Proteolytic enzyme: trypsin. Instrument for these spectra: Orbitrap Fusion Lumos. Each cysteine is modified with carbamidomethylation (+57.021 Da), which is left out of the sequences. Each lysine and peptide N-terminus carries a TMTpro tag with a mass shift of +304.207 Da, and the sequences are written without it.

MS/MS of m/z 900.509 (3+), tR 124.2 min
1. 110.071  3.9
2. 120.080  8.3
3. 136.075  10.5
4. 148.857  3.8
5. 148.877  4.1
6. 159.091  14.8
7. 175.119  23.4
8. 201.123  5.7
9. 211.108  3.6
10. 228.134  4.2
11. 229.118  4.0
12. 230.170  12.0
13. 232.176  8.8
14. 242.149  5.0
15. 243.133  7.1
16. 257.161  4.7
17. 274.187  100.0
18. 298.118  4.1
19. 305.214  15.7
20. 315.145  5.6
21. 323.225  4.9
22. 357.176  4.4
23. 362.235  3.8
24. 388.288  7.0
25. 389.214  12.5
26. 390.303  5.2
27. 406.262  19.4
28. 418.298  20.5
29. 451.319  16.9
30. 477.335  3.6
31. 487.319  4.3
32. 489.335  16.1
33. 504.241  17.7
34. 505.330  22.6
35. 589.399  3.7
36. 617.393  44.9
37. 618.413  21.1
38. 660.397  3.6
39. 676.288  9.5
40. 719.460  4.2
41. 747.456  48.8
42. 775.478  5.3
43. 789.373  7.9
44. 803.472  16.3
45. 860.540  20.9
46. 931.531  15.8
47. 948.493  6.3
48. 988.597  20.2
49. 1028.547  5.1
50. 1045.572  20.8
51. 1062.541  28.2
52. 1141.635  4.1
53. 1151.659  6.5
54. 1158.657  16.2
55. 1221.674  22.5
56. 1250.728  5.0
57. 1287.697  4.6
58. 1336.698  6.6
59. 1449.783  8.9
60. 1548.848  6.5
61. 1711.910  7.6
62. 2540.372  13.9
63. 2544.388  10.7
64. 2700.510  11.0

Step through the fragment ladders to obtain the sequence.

The precursor appears at m/z 900.509 with charge 3+; its neutral mass is 2698.505 Da.

y series, C-terminal end first, starting from the mass of water plus a proton (19.018):
y1 175.119: +156.101 = R
y2 274.187: +99.068 = V
y3 389.214: +115.027 = D
y4 504.241: +115.027 = D
y6 676.288: +172.047 = a gap that fits D + G (order open)
y7 789.373: +113.085 = L/I
y8 1221.674: +432.301 = K(+304.21)
y9 1336.698: +115.024 = D
y10 1449.783: +113.085 = L/I
y11 1548.848: +99.065 = V
y12 1711.910: +163.062 = Y
Delta (MH+ - last y): 987.60 = a stretch that the mass alone does not identify

In the b series, reading runs from the N-terminus and begins at a proton (1.007):
b1 406.262: +405.255 = T with the terminal +304.21
b2 505.330: +99.068 = V
b3 618.413: +113.083 = L/I
b4 747.456: +129.043 = E
b5 860.540: +113.084 = L/I
b6 988.597: +128.057 = Q
b7 1151.659: +163.062 = Y
b8 1250.728: +99.069 = V

Combined: TVLELQYVLDKL{172.047}DDVR. These steps give only the mass of each gap. Mass does not tell L from I, so L stands for either.

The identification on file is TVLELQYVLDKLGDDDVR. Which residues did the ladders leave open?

172.047 Da is GD, whose residues add up to 172.048.
Calculated mass 2698.504 Da; observed 2698.505 Da.

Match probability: 99%
Ion assignments: y1 +R at 175.119 | y2 +V at 274.187 | y3 +D at 389.214 | y4 +D at 504.241 | y6 +GD at 676.288 | y7 +L at 789.373 | y8 +K at 1221.674 | y9 +D at 1336.698 | y10 +L at 1449.783 | y11 +V at 1548.848 | y12 +Y at 1711.910 | b1 +T at 406.262 | b2 +V at 505.330 | b3 +L at 618.413 | b4 +E at 747.456 | b5 +L at 860.540 | b6 +Q at 988.597 | b7 +Y at 1151.659 | b8 +V at 1250.728 | y2-NH3 at 257.161 | b2-H2O at 487.319 | a2 at 477.335 | a4 at 719.460 | int. LD-CO at 201.123 | int. LD at 229.118 | int. LQ at 242.149 | int. LE at 243.133 | imm Y at 136.075 | cleaved tag at 305.214